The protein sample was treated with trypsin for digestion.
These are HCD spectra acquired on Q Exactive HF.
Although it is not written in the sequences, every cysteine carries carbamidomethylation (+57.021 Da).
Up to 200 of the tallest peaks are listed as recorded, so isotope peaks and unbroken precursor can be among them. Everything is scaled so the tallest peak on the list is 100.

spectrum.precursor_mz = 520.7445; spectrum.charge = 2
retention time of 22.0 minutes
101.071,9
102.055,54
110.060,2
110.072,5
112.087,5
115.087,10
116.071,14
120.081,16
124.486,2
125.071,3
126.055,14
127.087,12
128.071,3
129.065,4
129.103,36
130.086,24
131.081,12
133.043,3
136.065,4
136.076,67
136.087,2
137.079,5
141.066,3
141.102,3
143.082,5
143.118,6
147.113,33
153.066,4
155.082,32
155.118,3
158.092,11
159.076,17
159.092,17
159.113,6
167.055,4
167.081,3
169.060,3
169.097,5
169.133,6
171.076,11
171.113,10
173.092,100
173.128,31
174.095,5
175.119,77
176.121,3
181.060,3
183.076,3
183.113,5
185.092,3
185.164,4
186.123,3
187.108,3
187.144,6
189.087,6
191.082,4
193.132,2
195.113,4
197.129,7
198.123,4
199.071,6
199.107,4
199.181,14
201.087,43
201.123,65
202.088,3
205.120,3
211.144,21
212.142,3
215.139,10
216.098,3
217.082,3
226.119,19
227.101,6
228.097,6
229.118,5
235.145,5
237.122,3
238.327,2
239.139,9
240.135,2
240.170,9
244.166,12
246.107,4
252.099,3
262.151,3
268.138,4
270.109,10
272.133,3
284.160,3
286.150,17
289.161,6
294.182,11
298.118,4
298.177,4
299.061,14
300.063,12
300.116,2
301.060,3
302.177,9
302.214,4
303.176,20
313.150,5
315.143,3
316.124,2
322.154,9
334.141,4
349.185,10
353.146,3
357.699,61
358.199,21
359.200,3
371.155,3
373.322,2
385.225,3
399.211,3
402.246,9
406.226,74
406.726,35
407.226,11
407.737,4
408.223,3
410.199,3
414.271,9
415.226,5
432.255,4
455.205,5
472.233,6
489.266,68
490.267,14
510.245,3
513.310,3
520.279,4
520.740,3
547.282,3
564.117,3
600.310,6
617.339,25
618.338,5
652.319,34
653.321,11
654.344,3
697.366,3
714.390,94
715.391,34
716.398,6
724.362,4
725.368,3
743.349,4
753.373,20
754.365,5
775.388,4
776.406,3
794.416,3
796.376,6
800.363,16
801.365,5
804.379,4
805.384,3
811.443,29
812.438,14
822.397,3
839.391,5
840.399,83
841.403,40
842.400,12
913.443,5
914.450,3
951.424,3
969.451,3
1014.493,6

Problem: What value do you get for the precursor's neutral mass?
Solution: Taking the proton mass 1.00728 off the m/z and then multiplying by 2 gives 1039.474 Da.

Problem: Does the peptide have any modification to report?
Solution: No reportable modification.

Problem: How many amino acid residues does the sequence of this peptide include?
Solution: 8 residues in total.

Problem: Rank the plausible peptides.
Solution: AESTYWQR
Estimated probability: 0.99
Close rivals: none

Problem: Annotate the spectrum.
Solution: {"175.119": "y1", "303.176": "y2", "489.266": "y3", "652.319": "y4", "753.373": "y5", "840.399": "y6", "969.451": "y7", "201.087": "b2", "158.092": "y1-NH3", "286.150": "y2-NH3", "472.233": "y3-NH3", "822.397": "y6-H2O", "951.424": "y7-H2O", "183.076": "b2-H2O", "270.109": "b3-H2O", "371.155": "b4-H2O", "173.092": "a2", "520.740": "precursor^2+", "101.071": "imm Q", "102.055": "imm E", "112.087": "imm R-NH3", "136.076": "imm Y", "159.092": "imm W", "137.079": "imm Y 13C", "174.095": "a2 13C", "176.121": "y1 13C", "202.088": "b2 13C", "490.267": "y3 13C", "653.321": "y4 13C", "841.403": "y6 13C", "842.400": "y6 13C2"}
Likely co-fragmented peptide: DLPPQSIGGR, 2+, precursor 520.28. Ions: b2 229.118, y3 289.161, y4 402.246, y6 617.339, y7 714.390, y8 811.443